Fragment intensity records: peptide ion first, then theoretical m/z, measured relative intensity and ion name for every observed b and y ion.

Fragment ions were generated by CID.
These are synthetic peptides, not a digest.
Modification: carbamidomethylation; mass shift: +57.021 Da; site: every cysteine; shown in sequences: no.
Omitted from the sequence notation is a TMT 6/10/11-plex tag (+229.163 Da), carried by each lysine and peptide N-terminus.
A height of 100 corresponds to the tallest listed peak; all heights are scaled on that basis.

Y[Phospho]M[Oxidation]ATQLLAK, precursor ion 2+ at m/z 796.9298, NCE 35
> 376.276 100 = y1
> 447.313 93 = y2
> 473.200 24 = b1
> 560.397 62 = y3
> 620.235 13 = b2
> 673.481 53 = y4
> 691.272 13 = b3
> 801.540 10 = y5
> 902.587 42 = y6
> 920.379 28 = b5
> 973.624 23 = y7
> 1033.463 41 = b6
> 1120.660 13 = y8
> 1146.547 62 = b7
> 1217.584 58 = b8

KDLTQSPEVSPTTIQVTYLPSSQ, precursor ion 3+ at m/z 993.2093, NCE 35
> 418.193 14 = y4
> 531.277 7 = y5
> 566.342 1 = b6^2
> 679.390 3 = b8^2
> 694.341 2 = y6
> 728.924 11 = b9^2
> 772.440 9 = b10^2
> 795.388 5 = y7
> 871.490 2 = b12^2
> 894.457 2 = y8
> 922.014 2 = b13^2
> 978.556 6 = b14^2
> 1022.515 5 = y9
> 1042.586 7 = b15^2
> 1092.120 25 = b16^2
> 1142.644 10 = b17^2
> 1224.175 34 = b18^2
> 1280.717 100 = b19^2
> 1372.760 2 = b21^2
> 1434.747 2 = y13
> 1521.780 3 = y14

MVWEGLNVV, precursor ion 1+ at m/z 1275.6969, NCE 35
> 361.211 2 = b1
> 460.279 11 = b2
> 646.358 14 = b3
> 775.401 35 = b4
> 816.425 1 = y7
> 832.422 24 = b5
> 945.507 36 = b6
> 1059.549 68 = b7
> 1158.618 100 = b8

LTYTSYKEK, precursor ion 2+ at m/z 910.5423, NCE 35
> 343.254 41 = b1
> 376.276 39 = y1
> 444.302 44 = b2
> 505.318 29 = y2
> 513.323 10 = y4^2
> 556.839 10 = y5^2
> 607.365 64 = b3
> 658.387 20 = b7^2
> 688.895 20 = y7^2
> 708.413 42 = b4
> 722.908 71 = b8^2
> 739.419 71 = y8^2
> 795.445 44 = b5
> 862.576 69 = y3
> 958.508 17 = b6
> 1025.640 42 = y4
> 1112.672 85 = y5
> 1213.719 92 = y6
> 1315.766 36 = b7
> 1376.783 64 = y7
> 1444.809 58 = b8
> 1477.830 100 = y8

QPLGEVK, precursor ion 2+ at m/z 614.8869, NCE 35
> 331.208 5 = y4^2
> 358.229 57 = b1
> 376.276 14 = y1
> 436.276 4 = y6^2
> 455.282 2 = b2
> 475.344 15 = y2
> 568.366 7 = b3
> 604.387 4 = y3
> 625.387 1 = b4
> 661.408 13 = y4
> 754.430 12 = b5
> 774.492 4 = y5
> 853.498 7 = b6
> 871.545 100 = y6

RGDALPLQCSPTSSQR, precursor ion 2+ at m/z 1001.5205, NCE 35
> 386.271 12 = b1
> 443.293 2 = b2
> 461.706 4 = y8^2
> 477.242 2 = y4
> 540.822 4 = b8^2
> 558.320 53 = b3
> 629.357 8 = b4
> 630.804 2 = y11^2
> 675.342 7 = y6
> 722.864 1 = y13^2
> 742.441 15 = b5
> 762.374 6 = y7
> 763.403 3 = b12^2
> 806.919 3 = b13^2
> 850.435 3 = b14^2
> 914.465 13 = b15^2
> 922.405 11 = y8
> 952.578 7 = b7
> 1050.463 3 = y9
> 1080.636 5 = b8
> 1163.547 1 = y10
> 1240.667 2 = b9
> 1260.600 26 = y11
> 1327.699 6 = b10
> 1373.684 10 = y12
> 1444.721 100 = y13
> 1525.799 4 = b12
> 1559.748 4 = y14
> 1612.831 2 = b13
> 1616.770 15 = y15
> 1699.864 2 = b14
> 1827.922 10 = b15

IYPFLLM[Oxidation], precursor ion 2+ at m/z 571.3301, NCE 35
> 166.053 12 = y1
> 279.137 37 = y2
> 343.254 6 = b1
> 392.221 12 = y3
> 506.318 16 = b2
> 539.290 5 = y4
> 636.343 13 = y5
> 750.439 18 = b4
> 799.406 2 = y6
> 863.523 71 = b5
> 976.607 100 = b6

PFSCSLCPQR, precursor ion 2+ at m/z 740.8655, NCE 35
> 303.178 2 = y2
> 400.230 20 = y3
> 474.291 19 = b2
> 560.261 22 = y4
> 561.323 22 = b3
> 673.345 11 = y5
> 721.354 16 = b4
> 760.377 21 = y6
> 808.386 26 = b5
> 920.408 28 = y7
> 921.470 53 = b6
> 1007.440 43 = y8
> 1081.501 100 = b7
> 1154.508 20 = y9
> 1178.554 1 = b8
> 1306.612 29 = b9

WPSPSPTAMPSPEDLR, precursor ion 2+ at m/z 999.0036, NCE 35
> 288.203 9 = y2
> 403.230 3 = y3
> 416.250 45 = b1
> 472.729 1 = y8^2
> 508.247 1 = y9^2
> 513.302 1 = b2
> 600.334 9 = b3
> 607.298 2 = y11^2
> 629.325 6 = y5
> 699.340 4 = y13^2
> 716.357 2 = y6
> 742.856 2 = y14^2
> 784.419 11 = b5
> 791.383 6 = y15^2
> 813.410 34 = y7
> 944.451 14 = y8
> 982.520 4 = b7
> 1015.488 4 = y9
> 1053.557 9 = b8
> 1116.535 2 = y10
> 1184.597 25 = b9
> 1213.588 18 = y11
> 1300.620 3 = y12
> 1368.682 6 = b11
> 1397.673 21 = y13
> 1484.705 5 = y14
> 1581.758 100 = y15
> 1594.777 3 = b13
> 1709.804 37 = b14
> 1822.888 3 = b15